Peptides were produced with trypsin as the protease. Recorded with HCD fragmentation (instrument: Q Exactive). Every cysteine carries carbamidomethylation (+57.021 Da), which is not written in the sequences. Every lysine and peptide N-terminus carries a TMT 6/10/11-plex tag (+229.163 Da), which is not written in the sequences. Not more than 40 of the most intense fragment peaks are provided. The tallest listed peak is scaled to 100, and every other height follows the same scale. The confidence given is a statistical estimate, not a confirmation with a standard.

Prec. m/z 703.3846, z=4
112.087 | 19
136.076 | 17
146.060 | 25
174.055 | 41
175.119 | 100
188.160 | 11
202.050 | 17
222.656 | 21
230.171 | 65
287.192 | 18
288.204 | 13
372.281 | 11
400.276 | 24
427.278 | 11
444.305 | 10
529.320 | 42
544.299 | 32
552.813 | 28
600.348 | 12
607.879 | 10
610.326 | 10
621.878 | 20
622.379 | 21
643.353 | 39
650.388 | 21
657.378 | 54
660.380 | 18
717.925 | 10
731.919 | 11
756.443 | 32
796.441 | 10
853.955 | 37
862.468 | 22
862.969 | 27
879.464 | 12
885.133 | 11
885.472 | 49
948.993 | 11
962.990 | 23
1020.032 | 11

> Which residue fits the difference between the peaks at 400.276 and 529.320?
The step is 129.044; glutamate (E) has residue mass 129.043 and matches it.

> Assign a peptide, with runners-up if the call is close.
GLEQVEKGYEDW[+31.9898]LLSEIRR, good, 90%

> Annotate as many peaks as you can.
175.119 y1 | 230.171 tag ion | 657.378 b4 | 529.320 b3 | 643.353 y5-NH3 | 853.955 b11^2+ | 544.299 y8-NH3^2+ | 756.443 b5 | 552.813 y8^2+ | 400.276 b2 | 962.990 b12^2+ | 650.388 b8^2+ | 222.656 y3^2+ | 622.379 b7^2+ M+1 | 621.878 b7^2+ | 112.087 R-NH3 immonium | 660.380 y5 | 287.192 b1 | 136.076 Y immonium | 879.464 b18^3+ | 372.281 a2 | 731.919 b9^2+ | 427.278 y3-NH3 | 444.305 y3 | 610.326 y9^2+ | 796.441 b10^2+

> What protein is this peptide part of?
Alpha-actinin-3 (Actn3, O88990), residues 383 to 401.

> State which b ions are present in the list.
b1, b2, b3, b4, b5, b7, b8, b9, b10, b11, b12 and b18.

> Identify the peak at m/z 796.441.
m/z 796.441 is identified as b10^2+, representing the first 10 residues (GLEQVEKGYE), charge 2+.